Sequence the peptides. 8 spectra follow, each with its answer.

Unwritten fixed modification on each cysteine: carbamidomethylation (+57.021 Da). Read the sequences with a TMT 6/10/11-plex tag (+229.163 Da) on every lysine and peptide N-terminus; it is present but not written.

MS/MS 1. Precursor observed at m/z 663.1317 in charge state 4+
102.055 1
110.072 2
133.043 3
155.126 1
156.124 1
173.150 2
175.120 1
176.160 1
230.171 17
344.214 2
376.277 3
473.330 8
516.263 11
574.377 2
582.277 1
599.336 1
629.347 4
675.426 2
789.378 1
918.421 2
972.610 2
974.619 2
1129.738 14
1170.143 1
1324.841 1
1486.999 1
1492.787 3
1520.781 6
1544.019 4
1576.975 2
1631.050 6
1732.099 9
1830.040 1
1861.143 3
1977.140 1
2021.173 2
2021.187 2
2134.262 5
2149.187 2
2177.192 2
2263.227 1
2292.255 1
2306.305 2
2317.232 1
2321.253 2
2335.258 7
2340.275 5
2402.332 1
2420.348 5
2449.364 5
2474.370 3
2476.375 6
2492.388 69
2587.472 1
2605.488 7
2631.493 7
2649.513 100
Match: NGDICETSGKPKTTPK 0.99
Peak labels:
102.055 1 imm E
110.072 2 ?
133.043 3 imm C(cam)
155.126 1 ?
156.124 1 ?
173.150 2 ?
175.120 1 ?
176.160 1 ?
230.171 17 whole tag
344.214 2 b1
376.277 3 y1
473.330 8 y2
516.263 11 b3
574.377 2 y3
582.277 1 ?
599.336 1 ?
629.347 4 b4
675.426 2 y4
789.378 1 b5
918.421 2 b6
972.610 2 ?
974.619 2 ?
1129.738 14 y6
1170.143 1 ?
1324.841 1 ?
1486.999 1 y7
1492.787 3 a10
1520.781 6 b10
1544.019 4 y8
1576.975 2 ?
1631.050 6 y9
1732.099 9 y10
1830.040 1 ?
1861.143 3 y11
1977.140 1 ?
2021.173 2 y12
2021.187 2 ?
2134.262 5 y13
2149.187 2 a14
2177.192 2 b14
2263.227 1 ?
2292.255 1 ?
2306.305 2 y15
2317.232 1 ?
2321.253 2 ?
2335.258 7 ?
2340.275 5 ?
2402.332 1 ?
2420.348 5 ?
2449.364 5 ?
2474.370 3 ?
2476.375 6 ?
2492.388 69 ?
2587.472 1 ?
2605.488 7 ?
2631.493 7 ?
2649.513 100 prec

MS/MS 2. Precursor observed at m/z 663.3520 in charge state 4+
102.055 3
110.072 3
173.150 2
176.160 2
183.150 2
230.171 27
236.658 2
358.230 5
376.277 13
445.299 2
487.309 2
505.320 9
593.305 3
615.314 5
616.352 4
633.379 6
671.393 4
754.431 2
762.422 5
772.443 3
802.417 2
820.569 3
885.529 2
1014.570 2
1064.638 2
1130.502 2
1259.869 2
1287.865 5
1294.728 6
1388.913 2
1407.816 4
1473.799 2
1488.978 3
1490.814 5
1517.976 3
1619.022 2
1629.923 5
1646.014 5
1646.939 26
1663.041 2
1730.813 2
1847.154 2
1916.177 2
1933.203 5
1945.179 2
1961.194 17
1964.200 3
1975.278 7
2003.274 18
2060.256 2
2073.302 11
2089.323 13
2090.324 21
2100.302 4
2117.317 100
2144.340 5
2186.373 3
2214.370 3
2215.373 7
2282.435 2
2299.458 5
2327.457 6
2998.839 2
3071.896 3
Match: QPCPSESDIITEEDKSK 0.90
Peak labels:
102.055 3 imm E
110.072 3 ?
173.150 2 ?
176.160 2 ?
183.150 2 ?
230.171 27 whole tag
236.658 2 ?
358.230 5 b1
376.277 13 y1
445.299 2 y2-H2O
487.309 2 ?
505.320 9 ?
593.305 3 ?
615.314 5 b3
616.352 4 ?
633.379 6 ?
671.393 4 ?
754.431 2 ?
762.422 5 ?
772.443 3 ?
802.417 2 ?
820.569 3 y3
885.529 2 ?
1014.570 2 ?
1064.638 2 y5
1130.502 2 b8
1259.869 2 ?
1287.865 5 ?
1294.728 6 y7
1388.913 2 ?
1407.816 4 y8
1473.799 2 ?
1488.978 3 ?
1490.814 5 ?
1517.976 3 ?
1619.022 2 ?
1629.923 5 ?
1646.014 5 ?
1646.939 26 ?
1663.041 2 ?
1730.813 2 ?
1847.154 2 ?
1916.177 2 ?
1933.203 5 ?
1945.179 2 ?
1961.194 17 ?
1964.200 3 ?
1975.278 7 ?
2003.274 18 ?
2060.256 2 ?
2073.302 11 ?
2089.323 13 ?
2090.324 21 ?
2100.302 4 ?
2117.317 100 ?
2144.340 5 ?
2186.373 3 ?
2214.370 3 ?
2215.373 7 ?
2282.435 2 ?
2299.458 5 ?
2327.457 6 ?
2998.839 2 ?
3071.896 3 ?

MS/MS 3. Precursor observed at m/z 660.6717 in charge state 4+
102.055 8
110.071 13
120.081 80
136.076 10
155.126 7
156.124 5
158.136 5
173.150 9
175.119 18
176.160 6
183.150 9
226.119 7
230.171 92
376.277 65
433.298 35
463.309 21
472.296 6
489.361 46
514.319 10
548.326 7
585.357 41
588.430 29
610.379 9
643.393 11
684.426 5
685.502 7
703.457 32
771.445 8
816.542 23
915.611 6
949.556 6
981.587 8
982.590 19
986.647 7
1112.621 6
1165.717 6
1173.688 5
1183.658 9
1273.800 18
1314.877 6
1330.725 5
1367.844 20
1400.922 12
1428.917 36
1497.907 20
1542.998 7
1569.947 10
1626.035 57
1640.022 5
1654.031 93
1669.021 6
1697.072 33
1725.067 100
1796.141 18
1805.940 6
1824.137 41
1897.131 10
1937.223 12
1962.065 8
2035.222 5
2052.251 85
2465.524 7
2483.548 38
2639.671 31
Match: LEQKKNPQAVLDVLK 0.99
Peak labels:
102.055 8 imm E
110.071 13 ?
120.081 80 ?
136.076 10 ?
155.126 7 ?
156.124 5 ?
158.136 5 ?
173.150 9 ?
175.119 18 ?
176.160 6 ?
183.150 9 ?
226.119 7 int. PQ
230.171 92 whole tag
376.277 65 y1
433.298 35 ?
463.309 21 ?
472.296 6 b2
489.361 46 y2
514.319 10 ?
548.326 7 ?
585.357 41 ?
588.430 29 y3
610.379 9 ?
643.393 11 ?
684.426 5 ?
685.502 7 ?
703.457 32 y4
771.445 8 ?
816.542 23 y5
915.611 6 y6
949.556 6 ?
981.587 8 ?
982.590 19 ?
986.647 7 y7
1112.621 6 ?
1165.717 6 ?
1173.688 5 ?
1183.658 9 ?
1273.800 18 ?
1314.877 6 b5
1330.725 5 ?
1367.844 20 ?
1400.922 12 a6
1428.917 36 b6
1497.907 20 ?
1542.998 7 ?
1569.947 10 ?
1626.035 57 a8
1640.022 5 ?
1654.031 93 b8
1669.021 6 ?
1697.072 33 a9
1725.067 100 b9
1796.141 18 a10
1805.940 6 ?
1824.137 41 b10
1897.131 10 ?
1937.223 12 b11
1962.065 8 ?
2035.222 5 b12-NH3
2052.251 85 b12
2465.524 7 ?
2483.548 38 ?
2639.671 31 prec

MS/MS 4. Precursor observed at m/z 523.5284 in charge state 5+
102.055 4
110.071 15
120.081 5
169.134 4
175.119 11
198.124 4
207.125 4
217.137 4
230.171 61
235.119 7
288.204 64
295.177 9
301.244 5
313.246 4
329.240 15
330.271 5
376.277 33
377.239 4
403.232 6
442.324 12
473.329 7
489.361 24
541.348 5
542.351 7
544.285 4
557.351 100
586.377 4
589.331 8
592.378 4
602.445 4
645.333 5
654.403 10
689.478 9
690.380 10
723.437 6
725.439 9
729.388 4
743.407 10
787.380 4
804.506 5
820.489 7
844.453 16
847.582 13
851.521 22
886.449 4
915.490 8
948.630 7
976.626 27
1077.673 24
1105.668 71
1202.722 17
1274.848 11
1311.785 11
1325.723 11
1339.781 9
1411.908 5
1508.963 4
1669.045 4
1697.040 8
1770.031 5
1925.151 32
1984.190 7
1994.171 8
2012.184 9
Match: FLKEEPHKLDSLLK 0.99
Peak labels:
102.055 4 imm E
110.071 15 imm H
120.081 5 imm F
169.134 4 ?
175.119 11 ?
198.124 4 ?
207.125 4 ?
217.137 4 ?
230.171 61 whole tag
235.119 7 ?
288.204 64 ?
295.177 9 ?
301.244 5 ?
313.246 4 ?
329.240 15 ?
330.271 5 ?
376.277 33 y1
377.239 4 b1
403.232 6 ?
442.324 12 ?
473.329 7 ?
489.361 24 y2
541.348 5 ?
542.351 7 ?
544.285 4 ?
557.351 100 ?
586.377 4 int. KLD
589.331 8 ?
592.378 4 int. PHK
602.445 4 y3
645.333 5 ?
654.403 10 ?
689.478 9 y4
690.380 10 ?
723.437 6 int. HKLD
725.439 9 ?
729.388 4 ?
743.407 10 ?
787.380 4 ?
804.506 5 y5
820.489 7 int. PHKLD
844.453 16 ?
847.582 13 b3
851.521 22 ?
886.449 4 ?
915.490 8 ?
948.630 7 a4
976.626 27 b4
1077.673 24 a5
1105.668 71 b5
1202.722 17 b6
1274.848 11 y7
1311.785 11 a7
1325.723 11 ?
1339.781 9 b7
1411.908 5 y8
1508.963 4 y9
1669.045 4 a8
1697.040 8 b8
1770.031 5 ?
1925.151 32 b10
1984.190 7 a11
1994.171 8 b11-H2O
2012.184 9 b11

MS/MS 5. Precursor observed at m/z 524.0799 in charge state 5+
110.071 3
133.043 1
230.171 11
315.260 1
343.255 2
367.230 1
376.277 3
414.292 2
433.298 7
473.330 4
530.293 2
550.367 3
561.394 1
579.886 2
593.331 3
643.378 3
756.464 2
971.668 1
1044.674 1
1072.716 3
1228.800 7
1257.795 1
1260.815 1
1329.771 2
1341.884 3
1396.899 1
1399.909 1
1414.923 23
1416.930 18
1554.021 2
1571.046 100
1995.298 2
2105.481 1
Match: HYLIHTGQRPFGCNICGK 0.90
Peak labels:
110.071 3 imm H
133.043 1 imm C(cam)
230.171 11 whole tag
315.260 1 ?
343.255 2 ?
367.230 1 b1
376.277 3 y1
414.292 2 ?
433.298 7 y2
473.330 4 ?
530.293 2 b2
550.367 3 ?
561.394 1 ?
579.886 2 ?
593.331 3 y3
643.378 3 b3
756.464 2 b4
971.668 1 ?
1044.674 1 ?
1072.716 3 ?
1228.800 7 ?
1257.795 1 ?
1260.815 1 ?
1329.771 2 ?
1341.884 3 ?
1396.899 1 ?
1399.909 1 ?
1414.923 23 ?
1416.930 18 ?
1554.021 2 ?
1571.046 100 ?
1995.298 2 ?
2105.481 1 ?

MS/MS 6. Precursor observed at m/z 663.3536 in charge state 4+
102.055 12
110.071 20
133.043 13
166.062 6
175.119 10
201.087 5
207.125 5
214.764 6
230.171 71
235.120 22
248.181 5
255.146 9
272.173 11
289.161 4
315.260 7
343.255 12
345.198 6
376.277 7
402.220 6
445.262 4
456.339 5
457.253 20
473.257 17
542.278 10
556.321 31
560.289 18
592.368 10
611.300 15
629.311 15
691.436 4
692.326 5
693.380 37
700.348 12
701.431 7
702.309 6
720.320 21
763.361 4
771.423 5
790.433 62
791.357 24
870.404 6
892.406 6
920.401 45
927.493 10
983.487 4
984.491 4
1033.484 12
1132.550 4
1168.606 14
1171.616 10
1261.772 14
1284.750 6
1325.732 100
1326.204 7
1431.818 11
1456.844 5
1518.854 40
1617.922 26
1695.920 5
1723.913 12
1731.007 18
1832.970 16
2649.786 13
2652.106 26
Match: DGASCAELVSFKHPHVANPR 0.99
Peak labels:
102.055 12 imm E
110.071 20 imm H
133.043 13 imm C(cam)
166.062 6 ?
175.119 10 y1
201.087 5 int. AE
207.125 5 int. HP-CO
214.764 6 ?
230.171 71 whole tag
235.120 22 int. HP
248.181 5 ?
255.146 9 y2-NH3
272.173 11 y2
289.161 4 ?
315.260 7 ?
343.255 12 ?
345.198 6 b1
376.277 7 ?
402.220 6 b2
445.262 4 a3
456.339 5 ?
457.253 20 y4
473.257 17 b3
542.278 10 b4-H2O
556.321 31 y5
560.289 18 b4
592.368 10 int. SFK
611.300 15 ?
629.311 15 ?
691.436 4 int. VSFK
692.326 5 a5
693.380 37 y6
700.348 12 ?
701.431 7 ?
702.309 6 b5-H2O
720.320 21 b5
763.361 4 a6
771.423 5 ?
790.433 62 y7
791.357 24 b6
870.404 6 ?
892.406 6 a7
920.401 45 b7
927.493 10 y8
983.487 4 ?
984.491 4 ?
1033.484 12 b8
1132.550 4 b9
1168.606 14 ?
1171.616 10 ?
1261.772 14 ?
1284.750 6 y9
1325.732 100 ?
1326.204 7 ?
1431.818 11 y10
1456.844 5 ?
1518.854 40 y11
1617.922 26 y12
1695.920 5 a12
1723.913 12 b12
1731.007 18 y13
1832.970 16 ?
2649.786 13 ?
2652.106 26 ?

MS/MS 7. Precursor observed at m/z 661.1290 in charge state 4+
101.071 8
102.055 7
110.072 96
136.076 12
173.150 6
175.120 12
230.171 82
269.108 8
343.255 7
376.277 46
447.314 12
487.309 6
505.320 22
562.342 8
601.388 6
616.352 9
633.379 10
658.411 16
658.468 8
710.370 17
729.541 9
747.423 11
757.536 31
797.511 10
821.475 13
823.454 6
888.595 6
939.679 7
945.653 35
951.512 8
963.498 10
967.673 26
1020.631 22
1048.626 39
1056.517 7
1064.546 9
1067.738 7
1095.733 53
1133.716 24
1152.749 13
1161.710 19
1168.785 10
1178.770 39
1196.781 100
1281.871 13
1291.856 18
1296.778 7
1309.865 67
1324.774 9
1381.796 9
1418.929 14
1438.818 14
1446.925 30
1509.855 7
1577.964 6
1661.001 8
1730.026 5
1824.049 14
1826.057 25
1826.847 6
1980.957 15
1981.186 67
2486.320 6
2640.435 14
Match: AKVPLQTLHMTSENQEK 0.99
Peak labels:
101.071 8 imm Q
102.055 7 imm E
110.072 96 imm H
136.076 12 ?
173.150 6 ?
175.120 12 ?
230.171 82 whole tag
269.108 8 int. HM
343.255 7 ?
376.277 46 y1
447.314 12 ?
487.309 6 y2-H2O
505.320 22 y2
562.342 8 ?
601.388 6 ?
616.352 9 y3-NH3
633.379 10 y3
658.411 16 ?
658.468 8 b2
710.370 17 ?
729.541 9 a3
747.423 11 y4
757.536 31 b3
797.511 10 ?
821.475 13 ?
823.454 6 ?
888.595 6 ?
939.679 7 a5
945.653 35 ?
951.512 8 ?
963.498 10 y6
967.673 26 b5
1020.631 22 ?
1048.626 39 ?
1056.517 7 ?
1064.546 9 y7
1067.738 7 a6
1095.733 53 b6
1133.716 24 ?
1152.749 13 ?
1161.710 19 ?
1168.785 10 a7
1178.770 39 b7-H2O
1196.781 100 b7
1281.871 13 a8
1291.856 18 b8-H2O
1296.778 7 ?
1309.865 67 b8
1324.774 9 ?
1381.796 9 ?
1418.929 14 a9
1438.818 14 ?
1446.925 30 b9
1509.855 7 ?
1577.964 6 b10
1661.001 8 b11-H2O
1730.026 5 ?
1824.049 14 ?
1826.057 25 ?
1826.847 6 ?
1980.957 15 ?
1981.186 67 ?
2486.320 6 ?
2640.435 14 ?

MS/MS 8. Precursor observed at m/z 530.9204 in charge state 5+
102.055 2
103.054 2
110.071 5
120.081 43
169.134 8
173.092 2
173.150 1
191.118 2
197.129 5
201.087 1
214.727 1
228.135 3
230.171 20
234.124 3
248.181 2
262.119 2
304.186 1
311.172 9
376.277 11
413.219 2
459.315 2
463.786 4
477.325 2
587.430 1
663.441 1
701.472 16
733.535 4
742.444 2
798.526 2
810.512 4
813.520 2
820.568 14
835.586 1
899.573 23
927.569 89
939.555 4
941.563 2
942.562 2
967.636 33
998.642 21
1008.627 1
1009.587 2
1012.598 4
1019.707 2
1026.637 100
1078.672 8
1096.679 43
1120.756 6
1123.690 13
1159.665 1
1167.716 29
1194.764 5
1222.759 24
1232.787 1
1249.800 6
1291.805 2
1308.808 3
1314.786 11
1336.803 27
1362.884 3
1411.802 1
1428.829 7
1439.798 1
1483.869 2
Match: KNPEVPVNFAEFSKK 0.99
Peak labels:
102.055 2 imm E
103.054 2 ?
110.071 5 ?
120.081 43 imm F
169.134 8 int. VP-CO
173.092 2 int. AE-CO
173.150 1 ?
191.118 2 ?
197.129 5 int. VP
201.087 1 int. AE
214.727 1 ?
228.135 3 ?
230.171 20 whole tag
234.124 3 int. NF-CO
248.181 2 ?
262.119 2 int. NF
304.186 1 ?
311.172 9 int. PVN
376.277 11 y1
413.219 2 ?
459.315 2 ?
463.786 4 ?
477.325 2 ?
587.430 1 b1
663.441 1 ?
701.472 16 b2
733.535 4 y2
742.444 2 b9++
798.526 2 b3
810.512 4 ?
813.520 2 ?
820.568 14 y3
835.586 1 ?
899.573 23 a4
927.569 89 b4
939.555 4 ?
941.563 2 ?
942.562 2 ?
967.636 33 y4
998.642 21 a5
1008.627 1 b5-H2O
1009.587 2 ?
1012.598 4 ?
1019.707 2 ?
1026.637 100 b5
1078.672 8 y5-H2O
1096.679 43 y5
1120.756 6 ?
1123.690 13 b6
1159.665 1 ?
1167.716 29 y6
1194.764 5 a7
1222.759 24 b7
1232.787 1 ?
1249.800 6 ?
1291.805 2 ?
1308.808 3 a8
1314.786 11 y7
1336.803 27 b8
1362.884 3 ?
1411.802 1 y8-NH3
1428.829 7 y8
1439.798 1 ?
1483.869 2 b9

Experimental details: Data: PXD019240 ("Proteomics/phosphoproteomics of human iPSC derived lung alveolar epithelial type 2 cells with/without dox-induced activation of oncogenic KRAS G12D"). Species of origin: Homo sapiens. The digestion used trypsin. Spectra were acquired on Q Exactive HF-X. Where isotope peaks gave a fragment's charge, it was converted to its singly charged m/z.